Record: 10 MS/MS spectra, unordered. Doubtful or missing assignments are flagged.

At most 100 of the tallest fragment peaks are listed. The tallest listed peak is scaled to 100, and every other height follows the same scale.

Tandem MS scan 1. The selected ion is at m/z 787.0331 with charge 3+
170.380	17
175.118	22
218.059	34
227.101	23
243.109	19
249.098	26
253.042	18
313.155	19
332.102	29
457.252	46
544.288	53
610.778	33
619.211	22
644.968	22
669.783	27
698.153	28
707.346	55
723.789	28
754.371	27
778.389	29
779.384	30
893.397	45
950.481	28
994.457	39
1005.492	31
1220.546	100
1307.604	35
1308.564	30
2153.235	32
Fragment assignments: y1 175.12; b2 218.06; int(PE) 227.10; int(NQ) 243.11; b3 332.10; y4 457.25; y5 544.29; y11^2 610.78; y6 707.35; y7 778.39; y14^2 779.38; y8 893.40; y9 994.46; y18-17^2 1005.49; y11 1220.55; y12 1307.60
Likeliest peptide: C(cam)GNQLEVHLSPETDAYSPGQR via the M+1 peak 0.99
Neutral mass: 2358.077 Da (M+1 peak)

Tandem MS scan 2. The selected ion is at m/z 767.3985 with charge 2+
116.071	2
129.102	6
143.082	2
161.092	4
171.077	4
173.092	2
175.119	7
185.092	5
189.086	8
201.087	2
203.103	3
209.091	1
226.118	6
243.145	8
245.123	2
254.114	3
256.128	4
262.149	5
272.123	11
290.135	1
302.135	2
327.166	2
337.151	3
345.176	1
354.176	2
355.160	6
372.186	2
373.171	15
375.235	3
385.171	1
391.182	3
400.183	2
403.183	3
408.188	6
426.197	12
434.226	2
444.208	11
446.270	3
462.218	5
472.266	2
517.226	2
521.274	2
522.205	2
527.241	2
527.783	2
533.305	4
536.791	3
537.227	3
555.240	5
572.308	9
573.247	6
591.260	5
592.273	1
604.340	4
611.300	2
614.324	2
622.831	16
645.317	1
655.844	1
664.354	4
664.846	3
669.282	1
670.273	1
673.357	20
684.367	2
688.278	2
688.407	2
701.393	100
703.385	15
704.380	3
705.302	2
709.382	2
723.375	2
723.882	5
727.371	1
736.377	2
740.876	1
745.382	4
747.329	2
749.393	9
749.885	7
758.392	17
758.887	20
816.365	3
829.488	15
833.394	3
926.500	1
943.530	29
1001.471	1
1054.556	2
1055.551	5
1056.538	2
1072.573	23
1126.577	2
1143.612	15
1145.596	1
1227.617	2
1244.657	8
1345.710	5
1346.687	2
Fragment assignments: -
Likeliest peptide: not identified
Neutral mass: 1532.782 Da

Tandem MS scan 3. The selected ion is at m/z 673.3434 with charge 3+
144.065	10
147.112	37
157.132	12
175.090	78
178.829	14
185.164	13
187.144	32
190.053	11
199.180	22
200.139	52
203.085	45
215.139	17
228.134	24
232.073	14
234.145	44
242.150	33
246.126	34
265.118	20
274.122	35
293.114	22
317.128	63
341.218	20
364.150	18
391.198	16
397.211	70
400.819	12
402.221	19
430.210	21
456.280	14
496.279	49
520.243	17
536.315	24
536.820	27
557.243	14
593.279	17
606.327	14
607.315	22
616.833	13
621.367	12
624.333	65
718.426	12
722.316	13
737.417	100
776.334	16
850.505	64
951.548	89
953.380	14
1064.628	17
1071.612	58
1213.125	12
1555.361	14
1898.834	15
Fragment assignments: y1 147.11; a2 175.09; int(LT-28) 187.14; int(NL-28) 200.14; b2 203.09; int(LT) 215.14; int(NL) 228.13; int(AC(cam)) 232.07; y2 234.15; int(LQ) 242.15; int(C(cam)L-28) 246.13; int(YE-28) 265.12; int(C(cam)L) 274.12; int(YE) 293.11; b3 317.13; int(LQV) 341.22; int(YEA) 364.15; int(NLY) 391.20; y3 397.21; a4 402.22; b4 430.21; int(TLLQ) 456.28; y4 496.28; int(NLYE) 520.24; b5 593.28; y5-18 606.33; y5-17 607.32; y5 624.33; b6 722.32; y6 737.42; b7-17 776.33; y7 850.51; y8 951.55; b8 953.38; y9 1064.63
Likeliest peptide: AMNLYEAC(cam)LTLLQVYSK via the M+1 peak 0.99
From protein: Exportin-4 (XPO4, Q9C0E2)
Position in protein: 875-891
Neutral mass: 2017.008 Da (M+1 peak)

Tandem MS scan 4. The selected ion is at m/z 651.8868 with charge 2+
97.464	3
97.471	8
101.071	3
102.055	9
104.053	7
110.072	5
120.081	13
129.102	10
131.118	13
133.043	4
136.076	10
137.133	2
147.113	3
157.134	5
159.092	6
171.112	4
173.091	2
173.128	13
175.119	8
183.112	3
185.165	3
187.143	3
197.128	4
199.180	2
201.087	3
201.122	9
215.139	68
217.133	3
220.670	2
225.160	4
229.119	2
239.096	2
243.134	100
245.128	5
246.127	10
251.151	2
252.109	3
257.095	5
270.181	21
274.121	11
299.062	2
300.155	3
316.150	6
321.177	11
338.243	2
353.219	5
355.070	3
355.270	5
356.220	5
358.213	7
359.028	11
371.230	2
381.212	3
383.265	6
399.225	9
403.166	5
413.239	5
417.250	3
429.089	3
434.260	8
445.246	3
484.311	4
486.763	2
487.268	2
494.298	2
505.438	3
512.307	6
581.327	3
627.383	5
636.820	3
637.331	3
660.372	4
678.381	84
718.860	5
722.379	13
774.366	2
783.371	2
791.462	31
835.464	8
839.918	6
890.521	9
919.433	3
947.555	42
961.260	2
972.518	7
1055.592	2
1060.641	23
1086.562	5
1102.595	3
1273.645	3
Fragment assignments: a1 102.06; F immonium 120.08; int(AE-28) 173.09; y1 175.12; int(AE) 201.09; a2 215.14; b2 243.13; a3 371.23; b3-18 381.21; b3 399.23; b7^2 413.24; b8^2 486.76; b8^2 13C 487.27; b4-18 494.30; b4 512.31; y5-18 660.37; y5 678.38; y6 791.46; b8 972.52; y8 1060.64
Likeliest peptide: (ac)-SLRLLAEFRR 0.95
From protein: Arf-GAP with Rho-GAP domain, ANK repeat and PH domain-containing protein 3 (ARAP3, Q8WWN8)
Position in protein: 950-959
Neutral mass: 1301.759 Da

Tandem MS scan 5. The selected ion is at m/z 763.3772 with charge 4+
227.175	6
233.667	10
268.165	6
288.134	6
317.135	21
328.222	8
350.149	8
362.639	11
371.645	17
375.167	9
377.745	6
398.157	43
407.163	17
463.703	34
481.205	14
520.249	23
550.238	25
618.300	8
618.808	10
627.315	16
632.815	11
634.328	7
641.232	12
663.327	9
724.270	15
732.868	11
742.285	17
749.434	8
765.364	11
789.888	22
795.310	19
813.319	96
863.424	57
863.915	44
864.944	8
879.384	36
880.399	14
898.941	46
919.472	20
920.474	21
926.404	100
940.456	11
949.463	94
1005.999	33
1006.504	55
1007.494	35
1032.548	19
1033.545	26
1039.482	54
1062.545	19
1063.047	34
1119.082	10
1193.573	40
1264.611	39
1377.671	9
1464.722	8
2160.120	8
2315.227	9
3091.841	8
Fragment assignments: int(LL) 227.18; int(LIT) 328.22; b6-18^2 362.64; b6^2 371.65; b7-18^2 398.16; b7^2 407.16; b8^2 463.70; b4 481.21; b9^2 520.25; y4 550.24; b11-18^2 618.30; b11-18^2 13C 618.81; b11^2 627.32; y10^2 632.82; b5 641.23; y5 663.33; b6-18 724.27; y12^2 732.87; b6 742.29; y13^2 789.89; b7-18 795.31; b7 813.32; y14^2 863.42; y14^2 13C 863.92; y7 879.38; y7 13C 880.40; y15^2 898.94; b8 926.40; y16-18^2 940.46; y16^2 949.46; y17^2 1006.00; y17^2 13C 1006.50; y8 1007.49; b9 1039.48; y18^2 1062.55; y18^2 13C 1063.05; y19^2 1119.08; y9 1193.57; y10 1264.61; y11 1377.67; y12 1464.72
Likeliest peptide: HEDVC(cam)TALLITAFNSLAWKDTLSC(cam)QR via the M+1 peak 0.99
From protein: Exportin-5 (XPO5, Q9HAV4)
Position in protein: 1021-1046
Neutral mass: 3049.480 Da (M+1 peak)

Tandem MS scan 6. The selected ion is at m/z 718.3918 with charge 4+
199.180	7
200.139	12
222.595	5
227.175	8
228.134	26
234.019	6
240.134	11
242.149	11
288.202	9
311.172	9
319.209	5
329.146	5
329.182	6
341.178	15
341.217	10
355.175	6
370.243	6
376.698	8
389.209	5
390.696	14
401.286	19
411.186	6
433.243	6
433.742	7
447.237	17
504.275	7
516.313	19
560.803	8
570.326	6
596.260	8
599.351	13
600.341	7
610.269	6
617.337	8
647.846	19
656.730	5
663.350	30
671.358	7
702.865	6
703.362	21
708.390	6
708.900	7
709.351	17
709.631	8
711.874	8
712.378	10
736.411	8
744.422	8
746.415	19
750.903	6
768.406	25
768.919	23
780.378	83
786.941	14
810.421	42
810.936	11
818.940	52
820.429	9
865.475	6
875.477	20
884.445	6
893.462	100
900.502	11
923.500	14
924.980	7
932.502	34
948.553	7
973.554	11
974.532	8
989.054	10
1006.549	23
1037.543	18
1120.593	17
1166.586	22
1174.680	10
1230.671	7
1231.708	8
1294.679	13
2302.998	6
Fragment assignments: int(LL-28) 199.18; int(VQ-28) 200.14; int(LL) 227.18; int(VQ) 228.13; int(LQ) 242.15; y2 288.20; int(NLT-18) 311.17; int(NLT) 329.18; int(LLN) 341.22; b6^2 355.18; int(LQK) 370.24; b7^2 390.70; y3 401.29; int(HC(cam)L) 411.19; b8^2 447.24; y4 516.31; b10^2 560.80; b5 596.26; y5-64 599.35; b11^2 617.34; y10^2 647.85; y5 663.35; y11-18^2 702.87; y11-17^2 703.36; b6 709.35; y11^2 711.87; y11^2 13C 712.38; b19^3 736.41; y6-64 746.42; y12^2 768.41; y12^2 13C 768.92; b7 780.38; y13-64^2 786.94; y6 810.42; y13^2 818.94; a8 865.48; y14^2 875.48; b8 893.46; y15-64^2 900.50; y7 923.50; y15^2 932.50; y8-64 973.55; y16^2 989.05; b9 1006.55; y8 1037.54; b10 1120.59; y9 1166.59; y10-64 1230.67; y10 1294.68
Likeliest peptide: AVQHC(cam)LALLNLTLQKENLFM(ox)DLLR via the M+1 peak 0.99
From protein: Nuclear pore complex protein Nup205 (NUP205, Q92621)
Position in protein: 845-868
Neutral mass: 2869.538 Da (M+1 peak)

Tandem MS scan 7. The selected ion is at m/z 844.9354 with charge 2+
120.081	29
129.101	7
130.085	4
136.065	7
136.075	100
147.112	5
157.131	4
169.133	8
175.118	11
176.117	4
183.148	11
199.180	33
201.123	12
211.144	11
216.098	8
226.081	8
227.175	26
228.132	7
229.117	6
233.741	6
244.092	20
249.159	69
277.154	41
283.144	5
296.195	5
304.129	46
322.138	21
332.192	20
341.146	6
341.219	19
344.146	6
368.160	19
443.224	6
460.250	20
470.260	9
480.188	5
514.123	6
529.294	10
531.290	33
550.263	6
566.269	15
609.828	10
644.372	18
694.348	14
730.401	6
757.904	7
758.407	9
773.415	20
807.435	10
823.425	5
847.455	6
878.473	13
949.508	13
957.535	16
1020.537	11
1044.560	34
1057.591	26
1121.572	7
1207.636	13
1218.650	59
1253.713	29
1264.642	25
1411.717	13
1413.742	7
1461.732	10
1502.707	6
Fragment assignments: -
Likeliest peptide: no peptide assigned
Neutral mass: 1687.856 Da

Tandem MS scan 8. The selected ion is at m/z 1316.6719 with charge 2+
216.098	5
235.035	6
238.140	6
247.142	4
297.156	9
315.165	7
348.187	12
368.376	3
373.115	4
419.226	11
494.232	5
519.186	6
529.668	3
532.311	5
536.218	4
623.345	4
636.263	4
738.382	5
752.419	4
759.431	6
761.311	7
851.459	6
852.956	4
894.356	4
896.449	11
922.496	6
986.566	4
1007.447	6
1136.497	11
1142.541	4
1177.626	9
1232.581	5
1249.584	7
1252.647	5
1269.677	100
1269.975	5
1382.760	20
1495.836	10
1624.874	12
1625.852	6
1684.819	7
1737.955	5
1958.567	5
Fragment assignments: b2 247.14; y4 348.19; y5 419.23; int(C(cam)TEQ) 519.19; y6 532.31; b4 536.22; y8 759.43; b7 894.36; y10 986.57; b8 1007.45; b9 1136.50; b10-17 1232.58; b10 1249.58; y13-17 1252.65; y13 1269.68; y14 1382.76; y15 1495.84; y16 1624.87; y16 13C 1625.85; y17 1737.96
Likeliest peptide: FVEC(cam)TEQLELLPGENINLLAGGSK via the M+1 peak 0.99
From protein: Serine/threonine-protein kinase SMG1 (SMG1, Q96Q15)
Position in protein: 1242-1265
Neutral mass: 2631.329 Da (M+1 peak)

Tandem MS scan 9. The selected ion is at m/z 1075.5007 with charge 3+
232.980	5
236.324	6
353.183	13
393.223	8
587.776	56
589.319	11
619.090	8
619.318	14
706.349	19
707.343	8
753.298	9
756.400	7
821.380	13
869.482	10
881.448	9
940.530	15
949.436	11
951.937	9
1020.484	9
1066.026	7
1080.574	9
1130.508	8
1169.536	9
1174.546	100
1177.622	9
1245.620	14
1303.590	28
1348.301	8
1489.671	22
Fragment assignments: -
Likeliest peptide: no reliable match
Neutral mass: 3223.480 Da

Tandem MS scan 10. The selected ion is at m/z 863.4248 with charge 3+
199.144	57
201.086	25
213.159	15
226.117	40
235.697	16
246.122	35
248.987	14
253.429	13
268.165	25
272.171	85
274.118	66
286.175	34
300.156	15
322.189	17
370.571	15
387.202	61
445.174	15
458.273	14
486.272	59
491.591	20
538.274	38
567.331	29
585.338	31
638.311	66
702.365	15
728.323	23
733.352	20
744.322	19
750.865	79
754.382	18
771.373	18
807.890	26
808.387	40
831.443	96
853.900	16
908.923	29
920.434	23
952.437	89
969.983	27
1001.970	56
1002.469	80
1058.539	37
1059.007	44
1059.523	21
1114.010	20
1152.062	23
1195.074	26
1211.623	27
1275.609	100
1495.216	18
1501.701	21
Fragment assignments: b2 199.14; int(LV) 213.16; int(PQ) 226.12; int(SW-28) 246.12; b3-18 268.17; y2 272.17; int(SW) 274.12; b3 286.18; int(SWL) 387.20; int(PEM(ox)A) 445.17; int(VSWL) 486.27; y4 538.27; b5-18 567.33; b5 585.34; y11^2 638.31; y13^2 750.87; y14^2 807.89; y14^2 13C 808.39; y7 831.44; y16^2 908.92; y17-64^2 920.43; y17^2 952.44; y18^2 1001.97; y18^2 13C 1002.47; y21^2 1195.07; y11-64 1211.62; y11 1275.61
Likeliest peptide: VVSWLVSSDNPQPEM(ox)APPVHEPR via the M+1 peak 0.99
From protein: Segment polarity protein dishevelled homolog DVL-2 (DVL2, O14641)
Position in protein: 85-107
Neutral mass: 2587.253 Da (M+1 peak)

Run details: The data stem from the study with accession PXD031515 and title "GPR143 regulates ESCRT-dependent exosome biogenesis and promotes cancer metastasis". The biological material was derived from Homo sapiens. The peptides were measured on Q Exactive.